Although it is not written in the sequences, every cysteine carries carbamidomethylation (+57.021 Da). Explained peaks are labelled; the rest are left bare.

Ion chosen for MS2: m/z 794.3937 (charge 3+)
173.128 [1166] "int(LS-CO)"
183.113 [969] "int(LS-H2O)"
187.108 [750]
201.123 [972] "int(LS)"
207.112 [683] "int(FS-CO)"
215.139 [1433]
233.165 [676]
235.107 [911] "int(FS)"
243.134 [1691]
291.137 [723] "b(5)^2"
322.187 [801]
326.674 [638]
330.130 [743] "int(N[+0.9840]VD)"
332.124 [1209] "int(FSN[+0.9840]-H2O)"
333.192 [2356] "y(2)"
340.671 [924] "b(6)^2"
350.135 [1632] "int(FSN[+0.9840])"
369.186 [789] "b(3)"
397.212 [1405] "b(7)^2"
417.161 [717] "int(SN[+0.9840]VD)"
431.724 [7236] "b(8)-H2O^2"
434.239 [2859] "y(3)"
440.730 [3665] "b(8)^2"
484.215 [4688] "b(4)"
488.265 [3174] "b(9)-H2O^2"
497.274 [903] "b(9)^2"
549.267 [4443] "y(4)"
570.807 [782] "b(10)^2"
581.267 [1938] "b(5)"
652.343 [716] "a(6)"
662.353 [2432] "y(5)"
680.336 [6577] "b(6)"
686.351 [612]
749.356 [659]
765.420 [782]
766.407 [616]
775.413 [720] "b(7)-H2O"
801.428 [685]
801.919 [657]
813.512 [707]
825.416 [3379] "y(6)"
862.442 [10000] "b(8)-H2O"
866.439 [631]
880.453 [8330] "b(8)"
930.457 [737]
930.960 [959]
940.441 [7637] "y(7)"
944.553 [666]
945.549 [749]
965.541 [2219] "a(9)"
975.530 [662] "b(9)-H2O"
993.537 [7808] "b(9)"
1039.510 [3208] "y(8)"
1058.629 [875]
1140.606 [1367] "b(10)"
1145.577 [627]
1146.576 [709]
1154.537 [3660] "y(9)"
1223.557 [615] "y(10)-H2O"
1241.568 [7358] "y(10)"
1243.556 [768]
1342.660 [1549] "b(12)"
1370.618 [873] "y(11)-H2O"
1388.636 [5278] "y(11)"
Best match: RPDDPVLSIFSN[+0.9840]VDYIDTWK
Confidence: 99%
Mass error: +0.2 ppm | Share of listed intensity explained: 87% | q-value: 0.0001 | Source protein: NADP-dependent oxidoreductase domain-containing protein (PSYICH_LOCUS1266, A0A9P0CCY1) | Location: 127-146 | Taxon: Psylliodes chrysocephalus | Order not fixed by the main ion series: R1-D3, W19-K20

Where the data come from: In terms of species, the sample is from Psylliodes chrysocephalus. Sample conditions: material: whole body, adult females (pool of 4). The enzyme used for digestion was trypsin. The mass spectrometer used was Q Exactive, with HCD as the fragmentation method.